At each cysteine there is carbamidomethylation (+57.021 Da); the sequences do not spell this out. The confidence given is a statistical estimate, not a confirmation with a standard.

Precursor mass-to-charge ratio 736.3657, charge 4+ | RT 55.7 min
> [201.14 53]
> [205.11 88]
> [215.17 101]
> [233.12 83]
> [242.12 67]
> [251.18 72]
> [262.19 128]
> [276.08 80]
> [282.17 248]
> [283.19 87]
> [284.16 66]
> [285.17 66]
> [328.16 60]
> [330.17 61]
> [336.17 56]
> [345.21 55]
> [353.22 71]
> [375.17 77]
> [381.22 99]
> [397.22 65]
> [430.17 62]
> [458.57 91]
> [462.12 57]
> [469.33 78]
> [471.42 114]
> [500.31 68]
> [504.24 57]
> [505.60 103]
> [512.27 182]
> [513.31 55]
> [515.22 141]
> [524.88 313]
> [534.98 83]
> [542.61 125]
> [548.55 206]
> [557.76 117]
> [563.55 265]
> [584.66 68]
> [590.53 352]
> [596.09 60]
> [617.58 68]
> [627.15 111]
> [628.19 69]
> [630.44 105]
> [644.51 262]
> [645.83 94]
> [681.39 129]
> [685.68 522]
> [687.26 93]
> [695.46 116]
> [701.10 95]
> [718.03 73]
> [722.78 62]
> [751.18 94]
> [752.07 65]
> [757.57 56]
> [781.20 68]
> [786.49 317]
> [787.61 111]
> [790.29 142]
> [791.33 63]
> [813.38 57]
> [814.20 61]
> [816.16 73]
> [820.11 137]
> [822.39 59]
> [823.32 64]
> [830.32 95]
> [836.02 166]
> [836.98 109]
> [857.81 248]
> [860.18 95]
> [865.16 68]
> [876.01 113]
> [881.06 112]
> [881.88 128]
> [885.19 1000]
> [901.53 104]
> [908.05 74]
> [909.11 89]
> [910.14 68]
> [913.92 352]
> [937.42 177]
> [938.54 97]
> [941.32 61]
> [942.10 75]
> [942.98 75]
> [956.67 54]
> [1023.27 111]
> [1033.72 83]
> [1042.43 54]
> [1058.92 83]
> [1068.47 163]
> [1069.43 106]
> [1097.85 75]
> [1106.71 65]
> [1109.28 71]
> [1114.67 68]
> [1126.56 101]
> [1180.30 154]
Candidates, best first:
1. GFPAIVFQHEIDHLNGVMFYDHIDK: 99%
Calculated monoisotopic mass: 2941.4221 Da; Intensity explained: 17%; Taxon: Bacillus subtilis; Neutral mass: 2941.434 Da
Annotation: y(2) 262.19 | y(3) 375.17 | y(4) 512.27 | y(5) 627.15 | y(6) 790.29 | y(7) 937.42 | y(8) 1068.47 | y(15)^2 909.11 | y(23)^3 913.92 | b(2) 205.11 | b(10) 1126.56 | b(15)^2 860.18 | a(4) 345.21 | y(4)+i 513.31 | y(6)+i 791.33 | y(7)+i 938.54 | y(8)+i 1069.43

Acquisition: The sample derives from Bacillus subtilis subsp. subtilis NCIB 3610 = ATCC 6051 = DSM 10. Digestion of the proteins employed trypsin. MS/MS fragmentation: HCD. Fragments were measured at unit resolution, so match them within 0.5 m/z.